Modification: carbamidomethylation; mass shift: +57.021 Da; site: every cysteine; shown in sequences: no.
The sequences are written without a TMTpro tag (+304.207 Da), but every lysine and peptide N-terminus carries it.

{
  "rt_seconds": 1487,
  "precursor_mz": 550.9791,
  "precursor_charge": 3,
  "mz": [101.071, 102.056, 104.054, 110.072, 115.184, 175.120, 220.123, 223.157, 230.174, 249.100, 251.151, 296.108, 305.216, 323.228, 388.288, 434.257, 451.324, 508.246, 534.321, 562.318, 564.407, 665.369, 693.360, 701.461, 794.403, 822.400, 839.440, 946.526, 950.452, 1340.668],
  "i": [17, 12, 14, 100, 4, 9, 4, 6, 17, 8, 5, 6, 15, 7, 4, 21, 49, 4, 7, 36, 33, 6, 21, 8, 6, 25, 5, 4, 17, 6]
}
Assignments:
* 451.324 = y1 +K
* 564.407 = y2 +L
* 701.461 = y3 +H
* 434.257 = b1 +E
* 562.318 = b2 +Q
* 693.360 = b3 +M
* 822.400 = b4 +E
* 950.452 = b5 +Q
* 534.321 = a2
* 665.369 = a3
* 794.403 = a4
* 223.157 = int HL-CO
* 251.151 = int HL
* 101.071 = Q immonium
* 102.056 = E immonium
* 104.054 = M immonium
* 110.072 = H immonium
* 305.216 = cleaved tag
First choice: EQMEQHLK
Probability correct: 99%
Mods: only the fixed ones; Formula: C59[13C]14H121N15[15N]4O21S; Calculated monoisotopic mass: 1649.9056 Da; Precursor mass error: +6.0 ppm; Share of listed intensity explained: 84%; Cleavages seen: 7 of 7; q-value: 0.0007; Protein match: Medium-chain acyl-CoA ligase ACSF2, mitochondrial (Acsf2, Q8VCW8); Organism: Mus musculus; Observed mass: 1649.915 Da; Order not fixed by the main ion series: none

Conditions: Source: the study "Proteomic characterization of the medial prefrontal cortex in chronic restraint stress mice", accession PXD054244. Taxonomy: Mus musculus. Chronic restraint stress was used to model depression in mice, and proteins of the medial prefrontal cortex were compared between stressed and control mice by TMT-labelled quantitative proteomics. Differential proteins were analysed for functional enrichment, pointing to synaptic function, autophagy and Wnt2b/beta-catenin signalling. Recorded for this sample: material: medial prefrontal cortex. The enzyme used for digestion was trypsin. Run on Orbitrap Fusion Lumos.